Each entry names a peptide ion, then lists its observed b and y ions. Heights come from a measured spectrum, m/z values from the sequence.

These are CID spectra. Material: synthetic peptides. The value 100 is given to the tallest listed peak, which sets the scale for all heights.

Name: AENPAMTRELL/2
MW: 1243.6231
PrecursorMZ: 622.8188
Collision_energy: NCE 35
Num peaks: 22
201.087 5 b_2
245.186 3 y_2
315.130 10 b_3
412.183 1 b_4
436.208 2 b_8²⁺
465.758 15 y_8²⁺
483.220 5 b_5
500.729 8 b_9²⁺
522.779 32 y_9²⁺
530.330 10 y_4
557.271 100 b_10²⁺
587.300 1 y_10²⁺
614.260 24 b_6
631.377 21 y_5
715.308 2 b_7
762.418 15 y_6
833.455 5 y_7
871.409 6 b_8
930.508 41 y_8
1000.452 9 b_9
1044.551 11 y_9
1113.536 2 b_10

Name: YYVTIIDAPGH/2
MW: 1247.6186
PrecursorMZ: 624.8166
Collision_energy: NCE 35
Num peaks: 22
213.098 4 y_2
248.611 2 y_5²⁺
310.151 11 y_3
327.134 21 b_2
361.695 2 y_7²⁺
381.188 12 y_4
412.219 2 y_8²⁺
426.202 12 b_3
461.753 8 y_9²⁺
496.215 25 y_5
527.250 15 b_4
543.285 7 y_10²⁺
609.299 100 y_6
640.334 17 b_5
722.383 15 y_7
753.418 11 b_6
823.431 28 y_8
868.445 9 b_7
922.499 21 y_9
939.482 7 b_8
1036.535 1 b_9
1093.556 1 b_10

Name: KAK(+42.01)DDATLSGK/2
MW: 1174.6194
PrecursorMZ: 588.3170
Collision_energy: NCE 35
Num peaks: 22
200.139 4 b_2
204.134 15 y_2
291.166 36 y_3
370.245 11 b_3
386.695 4 b_7²⁺
404.250 13 y_4
485.272 30 b_4
486.753 6 b_9²⁺
488.751 5 y_9²⁺
505.298 13 y_5
524.269 8 y_10²⁺
576.335 52 y_6
600.299 24 b_5
671.336 7 b_6
691.362 43 y_7
772.384 16 b_7
806.389 46 y_8
885.468 34 b_8
972.500 27 b_9
976.495 43 y_9
1029.521 22 b_10
1047.532 100 y_10

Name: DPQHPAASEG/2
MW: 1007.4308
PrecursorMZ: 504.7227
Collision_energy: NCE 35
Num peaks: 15
205.082 3 y_2
292.114 8 y_3
359.169 2 b_7²⁺
363.151 5 y_4
398.683 3 y_8²⁺
402.685 4 b_8²⁺
447.209 9 y_9²⁺
467.207 100 b_9²⁺
478.204 15 b_4
531.241 14 y_6
646.294 9 b_6
668.300 5 y_7
717.331 28 b_7
796.358 3 y_8
804.363 16 b_8

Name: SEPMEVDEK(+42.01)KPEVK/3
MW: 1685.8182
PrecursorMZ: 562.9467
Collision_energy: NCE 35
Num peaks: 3
217.082 7 b_2
721.329 1 b_12²⁺
735.879 100 y_12²⁺

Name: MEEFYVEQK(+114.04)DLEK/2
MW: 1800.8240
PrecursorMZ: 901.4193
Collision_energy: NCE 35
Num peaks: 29
261.090 5 b_2
276.155 3 y_2
389.239 10 y_3
390.133 22 b_3
504.266 22 y_4
537.201 16 b_4
551.791 1 y_8²⁺
633.322 5 y_9²⁺
649.790 6 b_9²⁺
700.265 17 b_5
707.303 12 b_10²⁺
746.404 32 y_5
763.845 4 b_11²⁺
771.378 36 y_11²⁺
799.333 24 b_6
828.367 3 b_12²⁺
835.899 8 y_12²⁺
874.463 40 y_6
928.376 10 b_7
1003.505 100 y_7
1056.434 8 b_8
1102.574 85 y_8
1265.637 59 y_9
1298.572 11 b_9
1412.706 21 y_10
1413.599 19 b_10
1526.683 11 b_11
1541.748 7 y_11
1655.726 11 b_12

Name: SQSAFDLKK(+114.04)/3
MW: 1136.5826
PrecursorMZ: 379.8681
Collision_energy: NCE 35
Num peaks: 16
131.081 2 y_1²⁺
216.098 27 b_2
251.671 7 y_3²⁺
261.156 2 y_1
303.130 2 b_3
309.184 6 y_4²⁺
374.167 1 b_4
382.719 3 y_5²⁺
389.251 12 y_2
418.237 7 y_6²⁺
461.753 100 y_7²⁺
502.335 8 y_3
521.235 3 b_5
617.362 8 y_4
636.262 4 b_6
764.430 8 y_5

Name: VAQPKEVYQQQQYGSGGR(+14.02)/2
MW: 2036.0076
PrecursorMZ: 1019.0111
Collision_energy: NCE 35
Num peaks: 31
303.178 1 y_3
390.210 2 y_4
447.231 14 y_5
524.319 3 b_5
610.294 12 y_6
653.362 5 b_6
738.353 12 y_7
752.430 16 b_7
821.403 6 y_14²⁺
866.411 20 y_8
869.929 100 y_15²⁺
896.437 1 b_16²⁺
915.493 10 b_8
924.947 47 b_17²⁺
933.958 5 y_16²⁺
969.477 4 y_17²⁺
994.470 25 y_9
1043.552 3 b_9
1122.529 27 y_10
1171.611 4 b_10
1285.592 66 y_11
1299.669 6 b_11
1384.660 32 y_12
1427.728 4 b_12
1513.703 30 y_13
1590.791 6 b_13
1641.798 3 y_14
1647.812 2 b_14
1734.845 2 b_15
1738.851 15 y_15
1848.887 1 b_17

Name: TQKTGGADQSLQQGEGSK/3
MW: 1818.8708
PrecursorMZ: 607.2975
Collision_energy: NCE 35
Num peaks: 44
230.114 16 b_2
234.145 2 y_2
258.642 3 b_5²⁺
287.153 2 b_6²⁺
291.166 16 y_3
303.148 2 y_6²⁺
322.672 2 b_7²⁺
358.208 17 b_3
367.177 9 y_7²⁺
380.185 18 b_8²⁺
420.209 8 y_4
423.719 13 y_8²⁺
444.215 43 b_9²⁺
459.256 6 b_4
467.235 24 y_9²⁺
477.230 39 y_5
487.731 12 b_10²⁺
516.278 4 b_5
531.265 23 y_10²⁺
544.273 25 b_11²⁺
573.299 10 b_6
588.778 76 y_11²⁺
624.297 3 y_12²⁺
644.336 20 b_7
652.807 5 y_13²⁺
672.331 19 b_13²⁺
681.318 4 y_14²⁺
700.842 4 b_14²⁺
731.842 24 y_15²⁺
733.348 75 y_7
759.363 19 b_8
765.363 12 b_15²⁺
793.874 3 b_16²⁺
795.890 100 y_16²⁺
837.390 15 b_17²⁺
846.432 25 y_8
859.919 4 y_17²⁺
887.422 17 b_9
933.464 70 y_9
974.454 6 b_10
1061.522 9 y_10
1087.538 5 b_11
1176.549 1 y_11
1215.596 1 b_12